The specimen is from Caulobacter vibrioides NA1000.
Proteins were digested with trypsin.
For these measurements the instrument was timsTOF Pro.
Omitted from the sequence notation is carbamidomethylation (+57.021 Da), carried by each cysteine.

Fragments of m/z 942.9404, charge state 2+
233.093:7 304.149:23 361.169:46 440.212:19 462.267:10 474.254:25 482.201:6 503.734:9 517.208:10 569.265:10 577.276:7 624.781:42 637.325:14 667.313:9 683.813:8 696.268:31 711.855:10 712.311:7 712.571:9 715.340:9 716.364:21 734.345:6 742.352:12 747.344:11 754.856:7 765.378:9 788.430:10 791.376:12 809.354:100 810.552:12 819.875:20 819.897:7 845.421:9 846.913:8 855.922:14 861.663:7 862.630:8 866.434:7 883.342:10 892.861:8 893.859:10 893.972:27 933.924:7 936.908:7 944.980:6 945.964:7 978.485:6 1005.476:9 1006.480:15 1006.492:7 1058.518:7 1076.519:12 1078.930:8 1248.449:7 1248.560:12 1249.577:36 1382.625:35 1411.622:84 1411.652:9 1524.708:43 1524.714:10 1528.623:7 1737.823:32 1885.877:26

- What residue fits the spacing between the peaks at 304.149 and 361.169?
  The gap equals 57.020 and corresponds to glycine (G), which has a residue mass of 57.021.

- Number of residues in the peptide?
  17 residues in total.

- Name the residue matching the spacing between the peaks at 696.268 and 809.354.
  Observed 113.086, residue mass 113.084, matched to leucine or isoleucine (L/I).

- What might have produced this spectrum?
  DAADHWLPVDQYIGGVE
Confidence in the match: near certain, 99%
Also possible: none found

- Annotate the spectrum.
  304.149 = y3, 361.169 = y4, 474.254 = y5, 637.325 = y6, 765.378 = y7, 1076.519 = y10, 696.268 = b6, 809.354 = b7, 1005.476 = b9, 1248.560 = b11, 624.781 = b11²⁺, 1411.622 = b12, 1524.714 = b13, 791.376 = b14²⁺, 819.875 = b15²⁺, 1737.823 = b16, 1058.518 = y10-H2O, 933.924 = parent-H2O²⁺, 440.212 = internal PVDQ

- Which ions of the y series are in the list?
  y3, y4, y5, y6, y7 and y10.

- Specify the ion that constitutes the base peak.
  m/z: 809.354 | Ion: b7 | Description: the first 7 residues (DAADHWL), charge 1+

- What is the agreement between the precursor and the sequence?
  Against the calculated m/z of 942.9418, the error is -1.5 ppm.

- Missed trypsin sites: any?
  Zero.